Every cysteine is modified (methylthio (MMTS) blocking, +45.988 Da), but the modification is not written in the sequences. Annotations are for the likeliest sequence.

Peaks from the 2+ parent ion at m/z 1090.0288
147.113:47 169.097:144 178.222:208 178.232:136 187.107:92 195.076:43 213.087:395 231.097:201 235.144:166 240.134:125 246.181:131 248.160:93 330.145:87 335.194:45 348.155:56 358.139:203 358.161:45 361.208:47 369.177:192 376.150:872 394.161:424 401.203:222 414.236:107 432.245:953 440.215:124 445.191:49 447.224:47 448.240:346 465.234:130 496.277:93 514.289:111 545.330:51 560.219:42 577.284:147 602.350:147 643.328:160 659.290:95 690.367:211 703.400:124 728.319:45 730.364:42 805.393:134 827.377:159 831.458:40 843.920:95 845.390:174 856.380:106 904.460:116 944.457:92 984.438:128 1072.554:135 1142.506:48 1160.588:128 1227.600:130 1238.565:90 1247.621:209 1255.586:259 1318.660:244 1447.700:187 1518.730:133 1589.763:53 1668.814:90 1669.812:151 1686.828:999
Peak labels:
* 147.113 = y1 +K
* 248.160 = y2 +T
* 335.194 = y3 +S
* 432.245 = y4 +P
* 545.330 = y5 +L
* 602.350 = y6 +G
* 703.400 = y7 +T
* 831.458 = y8 +Q
* 1160.588 = y11 +SNQ
* 1247.621 = y12 +S
* 1318.660 = y13 +A
* 1447.700 = y14 +E
* 1518.730 = y15 +A
* 1589.763 = y16 +A
* 1686.828 = y17 +P
* 843.920 = y17²⁺
* 231.097 = b2 +ET
* 394.161 = b3 +Y
* 414.236 = y4-H2O
* 1668.814 = y17-H2O
* 1669.812 = y17-NH3
* 213.087 = b2-H2O
* 376.150 = b3-H2O
* 169.097 = PA internal
* 240.134 = PAA internal
* 369.177 = PAAE internal
* 440.215 = PAAEA internal
Potential peptides:
1) ETYVPAAEASSNQQTGLPSTK | high
Molecular formula: C92H147N25O36; Error: -0.5 ppm; Share of listed intensity explained: 58%; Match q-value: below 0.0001; Observed mass: 2178.043 Da; Order taken from the database: E1-T2, S11-Q13

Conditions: The biological material was derived from Mus musculus. Experimental condition: strain: TSGFP trophoblast stem cell line; material: trophoblast stem cells; genotype: Tbl1x-3xFlag overexpression; treatment: PD0325901; dose: 3 µM; extract: anti-FLAG co-immunoprecipitation of nuclear extract, on-bead digest; method: Orbitrap Fusion Lumos. Peptides were produced with trypsin as the protease. Note that fragmentation was by HCD.